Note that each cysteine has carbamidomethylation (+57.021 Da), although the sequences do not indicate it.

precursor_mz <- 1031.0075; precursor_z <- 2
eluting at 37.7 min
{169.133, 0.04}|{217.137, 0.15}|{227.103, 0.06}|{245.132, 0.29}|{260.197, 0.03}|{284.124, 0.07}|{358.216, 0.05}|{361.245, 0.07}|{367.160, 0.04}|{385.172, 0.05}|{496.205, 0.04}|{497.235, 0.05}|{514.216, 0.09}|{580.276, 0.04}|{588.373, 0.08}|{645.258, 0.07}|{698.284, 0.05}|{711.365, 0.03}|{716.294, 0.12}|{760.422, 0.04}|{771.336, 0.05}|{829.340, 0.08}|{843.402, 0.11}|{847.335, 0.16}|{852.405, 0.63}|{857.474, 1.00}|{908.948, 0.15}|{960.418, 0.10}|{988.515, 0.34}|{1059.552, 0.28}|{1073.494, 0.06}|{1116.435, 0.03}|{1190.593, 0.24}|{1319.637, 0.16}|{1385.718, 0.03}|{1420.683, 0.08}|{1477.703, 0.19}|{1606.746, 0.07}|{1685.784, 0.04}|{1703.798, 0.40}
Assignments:
260.197  y2 +IK
361.245  y3 +T
588.373  y5 +NI
760.422  y7 +GD
857.474  y8 +P
988.515  y9 +M
1059.552  y10 +A
1190.593  y11 +M
1319.637  y12 +E
1420.683  y13 +T
1477.703  y14 +G
1606.746  y15 +E
1703.798  y16 +P
852.405  y16(2+)
908.948  y17(2+) +L
245.132  b2 +IM
358.216  b3 +L
1073.494  b10
1685.784  y16-H2O
843.402  y16-H2O(2+)
217.137  a2
227.103  int PE
284.124  int PEG
385.172  int PEGT
497.235  int PGDNI
514.216  int PEGTE
645.258  int PEGTEM
Rank 1: IMLPEGTEMAMPGDNITIK
Assignment confidence: 99%
Chemical formula: C88H149N21O29S3
Calculated mass: 2059.9992 Da
Matched intensity: 85%
Bonds covered: 14 of 18
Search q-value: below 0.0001
Protein match: Elongation factor Tu (tuf, A0A0D8FWX0)
Location: 343-361
Precursor neutral mass: 2060.000 Da
Cleavage: one end was not made by the enzyme
Stretches of unproven order: I1-M2, G13-D14, N15-I16, I18-K19

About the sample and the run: The sample was obtained from Ferrimicrobium acidiphilum DSM 19497. Recorded for this sample: strain: DSM 19497; material: cells. Enzymatic digestion was performed using trypsin. Peptides were fragmented with HCD and the spectra were recorded on Orbitrap Fusion.